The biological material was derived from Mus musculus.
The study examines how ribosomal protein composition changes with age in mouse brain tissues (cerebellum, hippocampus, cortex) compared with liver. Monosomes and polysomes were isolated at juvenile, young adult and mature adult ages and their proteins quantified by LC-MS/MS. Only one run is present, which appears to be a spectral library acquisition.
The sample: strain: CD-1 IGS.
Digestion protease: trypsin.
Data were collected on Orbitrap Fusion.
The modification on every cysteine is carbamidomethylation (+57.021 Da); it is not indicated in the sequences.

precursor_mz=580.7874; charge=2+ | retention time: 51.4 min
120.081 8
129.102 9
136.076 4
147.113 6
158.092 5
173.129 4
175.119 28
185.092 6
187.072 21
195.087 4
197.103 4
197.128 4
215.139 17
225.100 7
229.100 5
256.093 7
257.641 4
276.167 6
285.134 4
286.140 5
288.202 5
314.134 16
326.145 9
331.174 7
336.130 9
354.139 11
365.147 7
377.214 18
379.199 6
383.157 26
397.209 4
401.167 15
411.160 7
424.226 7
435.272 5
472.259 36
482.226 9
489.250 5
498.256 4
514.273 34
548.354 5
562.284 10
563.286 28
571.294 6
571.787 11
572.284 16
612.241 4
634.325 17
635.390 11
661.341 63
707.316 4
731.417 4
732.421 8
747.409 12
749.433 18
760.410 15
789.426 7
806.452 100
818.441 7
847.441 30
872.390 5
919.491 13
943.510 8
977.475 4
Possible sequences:
* [Formyl]-VGESVFHTTR: good
Mods: formylation on the N-terminus
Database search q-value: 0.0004
Source protein: NADH dehydrogenase [ubiquinone] 1 alpha subcomplex subunit 13 (Ndufa13, Q9ERS2)
Location: 106-115
Species: Mus musculus
Observed mass: 1159.560 Da
Order not shown by the fragments: V1-G2
Assigned peaks:
120.081 8 imm. F
129.102 9 n/a
136.076 4 n/a
147.113 6 n/a
158.092 5 y1-NH3
173.129 4 n/a
175.119 28 y1
185.092 6 b2
187.072 21 GE internal
195.087 4 n/a
197.103 4 n/a
197.128 4 n/a
215.139 17 n/a
225.100 7 n/a
229.100 5 n/a
256.093 7 n/a
257.641 4 n/a
276.167 6 y2
285.134 4 FH internal
286.140 5 a3
288.202 5 n/a
314.134 16 b3
326.145 9 n/a
331.174 7 y5++
336.130 9 n/a
354.139 11 n/a
365.147 7 n/a
377.214 18 y3
379.199 6 n/a
383.157 26 b4-H2O
397.209 4 n/a
401.167 15 b4
411.160 7 n/a
424.226 7 y7++
435.272 5 n/a
472.259 36 n/a
482.226 9 b5-H2O
489.250 5 n/a
498.256 4 n/a
514.273 34 y4
548.354 5 n/a
562.284 10 n/a
563.286 28 n/a
571.294 6 n/a
571.787 11 p-H2O++
572.284 16 n/a
612.241 4 n/a
634.325 17 n/a
635.390 11 n/a
661.341 63 y5
707.316 4 n/a
731.417 4 n/a
732.421 8 n/a
747.409 12 n/a
749.433 18 n/a
760.410 15 y6
789.426 7 n/a
806.452 100 n/a
818.441 7 n/a
847.441 30 y7
872.390 5 n/a
919.491 13 n/a
943.510 8 n/a
977.475 4 n/a